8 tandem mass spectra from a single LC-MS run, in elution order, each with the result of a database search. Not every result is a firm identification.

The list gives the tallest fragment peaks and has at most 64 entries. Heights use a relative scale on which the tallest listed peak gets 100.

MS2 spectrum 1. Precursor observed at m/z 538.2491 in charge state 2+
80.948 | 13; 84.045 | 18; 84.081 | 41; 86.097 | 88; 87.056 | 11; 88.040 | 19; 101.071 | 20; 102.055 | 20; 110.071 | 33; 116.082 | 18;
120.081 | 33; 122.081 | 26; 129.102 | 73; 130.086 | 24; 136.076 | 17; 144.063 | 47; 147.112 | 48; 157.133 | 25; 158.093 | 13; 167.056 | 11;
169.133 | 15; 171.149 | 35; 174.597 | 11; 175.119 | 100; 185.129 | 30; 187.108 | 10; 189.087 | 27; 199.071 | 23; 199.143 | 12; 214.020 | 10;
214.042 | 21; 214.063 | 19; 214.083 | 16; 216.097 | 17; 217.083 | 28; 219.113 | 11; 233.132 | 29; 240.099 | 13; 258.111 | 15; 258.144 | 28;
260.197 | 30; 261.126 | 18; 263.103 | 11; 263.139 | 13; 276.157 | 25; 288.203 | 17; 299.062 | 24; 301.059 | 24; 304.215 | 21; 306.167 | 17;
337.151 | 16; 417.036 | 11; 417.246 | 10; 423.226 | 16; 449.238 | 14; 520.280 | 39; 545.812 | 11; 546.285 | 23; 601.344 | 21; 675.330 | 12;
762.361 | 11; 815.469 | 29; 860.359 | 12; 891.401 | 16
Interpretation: unknown
Neutral mass: 1074.484 Da

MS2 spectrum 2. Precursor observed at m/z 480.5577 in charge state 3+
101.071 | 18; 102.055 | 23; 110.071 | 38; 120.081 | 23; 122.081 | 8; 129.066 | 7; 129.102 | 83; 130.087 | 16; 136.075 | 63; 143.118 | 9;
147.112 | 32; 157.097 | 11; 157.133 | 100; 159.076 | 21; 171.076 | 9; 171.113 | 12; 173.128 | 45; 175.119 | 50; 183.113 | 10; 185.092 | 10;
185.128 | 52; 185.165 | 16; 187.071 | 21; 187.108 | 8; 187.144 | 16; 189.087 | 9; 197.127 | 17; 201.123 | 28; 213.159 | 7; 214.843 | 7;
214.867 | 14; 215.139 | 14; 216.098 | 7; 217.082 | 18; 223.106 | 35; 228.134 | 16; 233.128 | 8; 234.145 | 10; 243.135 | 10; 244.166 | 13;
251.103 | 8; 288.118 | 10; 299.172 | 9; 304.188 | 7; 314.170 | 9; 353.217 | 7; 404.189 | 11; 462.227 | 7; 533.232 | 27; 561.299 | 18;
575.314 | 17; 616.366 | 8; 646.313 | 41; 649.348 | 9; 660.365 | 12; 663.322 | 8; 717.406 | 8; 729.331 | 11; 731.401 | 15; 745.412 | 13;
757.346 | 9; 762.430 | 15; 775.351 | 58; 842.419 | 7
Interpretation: unknown
Neutral mass: 1438.651 Da

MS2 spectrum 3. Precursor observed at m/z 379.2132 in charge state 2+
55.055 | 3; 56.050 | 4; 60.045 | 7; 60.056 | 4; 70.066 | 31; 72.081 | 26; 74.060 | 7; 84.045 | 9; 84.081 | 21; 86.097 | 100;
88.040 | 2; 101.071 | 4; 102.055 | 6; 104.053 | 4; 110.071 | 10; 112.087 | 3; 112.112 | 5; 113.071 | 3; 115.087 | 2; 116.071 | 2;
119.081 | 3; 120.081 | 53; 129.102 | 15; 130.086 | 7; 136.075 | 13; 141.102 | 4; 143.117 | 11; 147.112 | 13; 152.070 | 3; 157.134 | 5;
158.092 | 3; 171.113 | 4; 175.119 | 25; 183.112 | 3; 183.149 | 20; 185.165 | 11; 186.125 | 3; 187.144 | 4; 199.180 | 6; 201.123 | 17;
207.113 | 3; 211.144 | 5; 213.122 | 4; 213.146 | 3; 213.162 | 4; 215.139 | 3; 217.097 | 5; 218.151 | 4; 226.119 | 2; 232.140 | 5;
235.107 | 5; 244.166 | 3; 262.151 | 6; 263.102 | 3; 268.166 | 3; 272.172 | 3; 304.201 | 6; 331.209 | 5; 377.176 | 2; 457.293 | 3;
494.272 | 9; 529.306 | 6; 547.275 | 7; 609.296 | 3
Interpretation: no confident match
Neutral mass: 756.412 Da

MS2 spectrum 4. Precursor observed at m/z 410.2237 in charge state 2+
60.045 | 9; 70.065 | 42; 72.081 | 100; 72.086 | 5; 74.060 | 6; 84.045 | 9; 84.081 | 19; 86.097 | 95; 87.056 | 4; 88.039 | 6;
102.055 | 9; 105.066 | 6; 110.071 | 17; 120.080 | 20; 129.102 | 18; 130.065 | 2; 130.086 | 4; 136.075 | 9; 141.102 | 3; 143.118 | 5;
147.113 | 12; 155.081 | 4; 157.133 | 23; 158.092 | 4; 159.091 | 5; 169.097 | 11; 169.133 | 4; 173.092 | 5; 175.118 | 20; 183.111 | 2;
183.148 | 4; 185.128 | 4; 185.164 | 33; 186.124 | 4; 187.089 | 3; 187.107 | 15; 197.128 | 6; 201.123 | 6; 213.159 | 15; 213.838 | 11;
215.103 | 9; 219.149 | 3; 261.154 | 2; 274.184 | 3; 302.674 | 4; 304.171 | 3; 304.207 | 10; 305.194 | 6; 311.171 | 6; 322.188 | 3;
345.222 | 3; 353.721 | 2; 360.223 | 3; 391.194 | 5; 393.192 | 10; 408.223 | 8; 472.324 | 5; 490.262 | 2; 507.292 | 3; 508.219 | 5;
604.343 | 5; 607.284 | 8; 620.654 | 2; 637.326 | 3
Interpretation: VLVDMSR
Posterior probability: 0.35
Close rivals: none of these, probability 0.65
Neutral mass: 818.433 Da
Peak identities:
m/z 72.08: imm V
m/z 86.10: imm L/I
m/z 185.16: a2
m/z 175.12: y1
m/z 213.16: b2
m/z 187.11: internal VD-CO
m/z 393.19: y3
m/z 215.10: internal VD
m/z 60.05: imm S
m/z 607.28: y5
m/z 88.04: imm D
m/z 508.22: y4
m/z 158.09: y1-NH3

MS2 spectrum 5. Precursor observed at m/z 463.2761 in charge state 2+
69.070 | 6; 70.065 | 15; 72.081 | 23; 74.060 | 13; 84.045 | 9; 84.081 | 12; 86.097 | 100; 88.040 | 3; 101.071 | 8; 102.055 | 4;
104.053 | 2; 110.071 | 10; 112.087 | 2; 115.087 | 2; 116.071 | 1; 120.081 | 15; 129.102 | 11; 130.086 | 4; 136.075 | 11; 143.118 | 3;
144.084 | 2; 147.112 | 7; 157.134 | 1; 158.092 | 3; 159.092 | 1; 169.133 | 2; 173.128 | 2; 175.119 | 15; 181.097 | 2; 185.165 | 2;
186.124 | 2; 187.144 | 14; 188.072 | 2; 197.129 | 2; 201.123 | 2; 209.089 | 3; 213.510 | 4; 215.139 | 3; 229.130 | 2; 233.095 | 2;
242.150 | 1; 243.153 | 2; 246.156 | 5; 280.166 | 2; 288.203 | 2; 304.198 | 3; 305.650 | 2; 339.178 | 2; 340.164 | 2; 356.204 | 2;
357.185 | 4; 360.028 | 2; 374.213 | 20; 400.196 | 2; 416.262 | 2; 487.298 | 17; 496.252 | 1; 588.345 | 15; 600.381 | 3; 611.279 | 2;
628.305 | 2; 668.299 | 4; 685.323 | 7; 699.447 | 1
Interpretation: EPVLAQLR
Posterior probability: 0.90
Neutral mass: 924.538 Da
Peak identities:
m/z 86.10: imm L/I
m/z 72.08: imm V
m/z 487.30: y4
m/z 175.12: y1
m/z 70.07: imm P
m/z 84.05: imm E-H2O
m/z 101.07: imm Q
m/z 102.06: a1
m/z 158.09: y1-NH3
m/z 209.09: b2-H2O
m/z 600.38: y5
m/z 112.09: imm R-NH3
m/z 416.26: y3
m/z 169.13: internal PV-CO
m/z 197.13: internal PV
m/z 288.20: y2
m/z 699.45: y6
m/z 242.15: internal QL

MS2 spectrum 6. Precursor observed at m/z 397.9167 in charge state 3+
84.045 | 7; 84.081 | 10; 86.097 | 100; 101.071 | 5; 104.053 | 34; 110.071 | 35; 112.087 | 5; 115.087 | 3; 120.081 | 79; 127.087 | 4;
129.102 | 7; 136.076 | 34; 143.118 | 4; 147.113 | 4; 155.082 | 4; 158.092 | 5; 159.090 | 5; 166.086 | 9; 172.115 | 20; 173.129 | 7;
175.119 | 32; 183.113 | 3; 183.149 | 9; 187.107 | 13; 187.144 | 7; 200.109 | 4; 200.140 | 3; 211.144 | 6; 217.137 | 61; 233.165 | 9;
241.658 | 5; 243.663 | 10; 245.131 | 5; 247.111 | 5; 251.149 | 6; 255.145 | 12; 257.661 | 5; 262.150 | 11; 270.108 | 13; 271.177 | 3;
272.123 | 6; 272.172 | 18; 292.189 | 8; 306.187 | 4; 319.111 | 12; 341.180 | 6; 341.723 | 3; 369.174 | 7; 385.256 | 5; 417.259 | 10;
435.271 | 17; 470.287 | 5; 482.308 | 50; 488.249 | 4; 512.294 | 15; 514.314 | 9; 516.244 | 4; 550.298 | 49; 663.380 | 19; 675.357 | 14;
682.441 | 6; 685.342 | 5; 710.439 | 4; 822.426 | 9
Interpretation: no reliable match
Neutral mass: 1190.728 Da

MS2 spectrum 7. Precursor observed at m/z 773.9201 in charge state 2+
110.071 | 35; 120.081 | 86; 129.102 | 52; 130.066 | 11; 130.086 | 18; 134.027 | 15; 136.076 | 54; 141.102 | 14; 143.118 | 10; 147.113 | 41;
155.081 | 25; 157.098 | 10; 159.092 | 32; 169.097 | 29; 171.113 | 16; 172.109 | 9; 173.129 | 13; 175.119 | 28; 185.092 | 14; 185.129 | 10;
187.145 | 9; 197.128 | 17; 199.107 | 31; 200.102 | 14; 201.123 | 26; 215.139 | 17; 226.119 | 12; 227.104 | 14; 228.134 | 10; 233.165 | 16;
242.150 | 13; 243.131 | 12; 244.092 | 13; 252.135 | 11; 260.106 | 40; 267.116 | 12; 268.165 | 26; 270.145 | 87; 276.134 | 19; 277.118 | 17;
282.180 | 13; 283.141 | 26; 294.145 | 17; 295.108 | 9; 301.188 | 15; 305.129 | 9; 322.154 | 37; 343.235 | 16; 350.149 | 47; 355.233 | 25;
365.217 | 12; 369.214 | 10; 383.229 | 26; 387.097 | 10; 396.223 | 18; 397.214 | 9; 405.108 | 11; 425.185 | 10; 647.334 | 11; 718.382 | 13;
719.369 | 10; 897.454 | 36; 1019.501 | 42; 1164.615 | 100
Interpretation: TPALPGLPENPWVR
Posterior probability: 0.65
Close rivals: none of these, probability 0.35
Neutral mass: 1545.826 Da
Peak identities:
m/z 1164.62: y10
m/z 270.15: b3
m/z 897.45: y7
m/z 159.09: imm W
m/z 199.11: b2
m/z 175.12: y1
m/z 383.23: b4
m/z 268.17: internal LPG
m/z 355.23: a4
m/z 171.11: a2
m/z 242.15: a3
m/z 282.18: internal PAL
m/z 365.22: b4-H2O
m/z 252.14: b3-H2O

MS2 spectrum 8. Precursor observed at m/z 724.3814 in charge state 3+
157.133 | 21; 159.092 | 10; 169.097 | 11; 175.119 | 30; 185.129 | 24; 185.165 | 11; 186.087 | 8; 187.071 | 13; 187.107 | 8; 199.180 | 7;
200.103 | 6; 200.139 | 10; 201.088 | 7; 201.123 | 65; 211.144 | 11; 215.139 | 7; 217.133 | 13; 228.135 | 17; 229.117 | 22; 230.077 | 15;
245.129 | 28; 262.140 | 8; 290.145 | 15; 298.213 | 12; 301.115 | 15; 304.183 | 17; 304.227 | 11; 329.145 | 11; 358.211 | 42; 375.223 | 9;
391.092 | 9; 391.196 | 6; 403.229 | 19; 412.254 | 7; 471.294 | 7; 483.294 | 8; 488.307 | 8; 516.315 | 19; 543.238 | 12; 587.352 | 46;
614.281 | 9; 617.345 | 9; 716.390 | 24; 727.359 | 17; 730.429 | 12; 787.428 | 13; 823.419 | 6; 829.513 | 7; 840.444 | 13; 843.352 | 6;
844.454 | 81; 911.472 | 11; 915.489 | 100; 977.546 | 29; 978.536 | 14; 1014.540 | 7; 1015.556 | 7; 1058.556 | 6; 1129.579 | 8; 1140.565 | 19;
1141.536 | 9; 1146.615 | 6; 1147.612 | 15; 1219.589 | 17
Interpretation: unidentified
Neutral mass: 2170.122 Da

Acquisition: The study covers Callithrix jacchus and Mus musculus. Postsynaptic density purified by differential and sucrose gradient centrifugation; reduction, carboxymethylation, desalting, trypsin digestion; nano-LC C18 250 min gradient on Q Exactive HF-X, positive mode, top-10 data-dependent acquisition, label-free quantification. Sample conditions: health: normal; time: adult; extract: postsynaptic density fraction. The digesting enzyme was trypsin. Tandem mass spectra were obtained on Q Exactive HF-X by means of HCD fragmentation.